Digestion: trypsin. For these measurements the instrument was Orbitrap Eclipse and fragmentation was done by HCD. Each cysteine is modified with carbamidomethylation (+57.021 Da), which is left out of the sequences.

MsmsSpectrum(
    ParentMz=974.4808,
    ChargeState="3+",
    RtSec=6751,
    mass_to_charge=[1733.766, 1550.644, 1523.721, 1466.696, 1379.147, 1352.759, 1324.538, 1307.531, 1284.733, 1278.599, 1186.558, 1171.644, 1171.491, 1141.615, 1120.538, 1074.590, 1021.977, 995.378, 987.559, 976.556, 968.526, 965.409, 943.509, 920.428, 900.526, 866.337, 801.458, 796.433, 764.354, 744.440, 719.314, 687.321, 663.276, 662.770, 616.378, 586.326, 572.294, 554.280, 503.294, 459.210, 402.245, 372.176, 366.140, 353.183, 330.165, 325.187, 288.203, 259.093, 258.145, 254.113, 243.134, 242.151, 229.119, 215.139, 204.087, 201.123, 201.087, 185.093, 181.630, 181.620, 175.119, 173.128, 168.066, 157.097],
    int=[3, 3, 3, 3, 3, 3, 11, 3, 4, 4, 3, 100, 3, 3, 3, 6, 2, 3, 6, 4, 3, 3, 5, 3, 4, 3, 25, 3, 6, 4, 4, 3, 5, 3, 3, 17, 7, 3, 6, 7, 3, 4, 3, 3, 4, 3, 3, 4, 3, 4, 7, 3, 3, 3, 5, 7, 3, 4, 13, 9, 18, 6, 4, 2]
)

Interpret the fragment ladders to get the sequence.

A precursor at m/z 974.4808 with charge 3+ means a neutral mass of 2920.421 Da.

y ladder, starting at 19.018 for water plus a proton, read from the C-terminus:
y1 175.119: +156.101 = R
y2 288.203: +113.084 = L/I
y3 402.245: +114.042 = N
y4 503.294: +101.049 = T
y5 616.378: +113.084 = L/I
y6 744.440: +128.062 = Q
y7 801.458: +57.018 = G
y8 900.526: +99.068 = V
y9 987.559: +87.033 = S
y10 1074.590: +87.031 = S
y11 1171.644: +97.054 = P
y12 1284.733: +113.089 = L/I
Mass difference, last y ion to MH+: 1636.69 = a gap, not read here

b-ion ladder, read starting at the N-terminus, from a single proton (1.007):
b2 201.123: +200.116 = possibly L/I + S, or T + V (order not shown)
b3 330.165: +129.042 = E
b4 459.210: +129.045 = E
b5 572.294: +113.084 = L/I
b6 687.321: +115.027 = D
b? 1324.538: +637.217 = a gap, not read here

Given the precursor mass, the b ion at 1324.538 and the y ion at 1284.733 break bonds that are 313.16 apart: a gap, not read here

Putting the steps together: <200.116>EELD<637.217><313.16>LPSSVGQLTNLR. This is not a full sequence. L is written for L/I.

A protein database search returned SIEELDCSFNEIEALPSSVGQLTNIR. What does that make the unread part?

Gap 200.116 -> SI (200.116)
Gap 637.217 -> C(+57.02)SFNE (637.217)
Gap 313.16 -> IEA (313.164)
The whole peptide comes to 2920.412 Da, against 2920.421 measured.

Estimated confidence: very high
Ion assignments: int(VG) 157.097, a2 173.128, y1 175.119, int(PS) 185.093, int(EA) 201.087, b2 201.123, int(LT) 215.139, int(LD) 229.119, int(QL) 242.151, int(IE) 243.134, int(EE) 259.093, y2 288.203, b3 330.165, int(IEE) 372.176, y3 402.245, b4 459.210, y4 503.294, b5-H2O 554.280, b5 572.294, y11²⁺ 586.326, y5 616.378, b6 687.321, y6 744.440, y7 801.458, y8 900.526, y9 987.559, y10 1074.590, y11 1171.644, y12 1284.733, b11 1324.538, b15-NH3 1733.766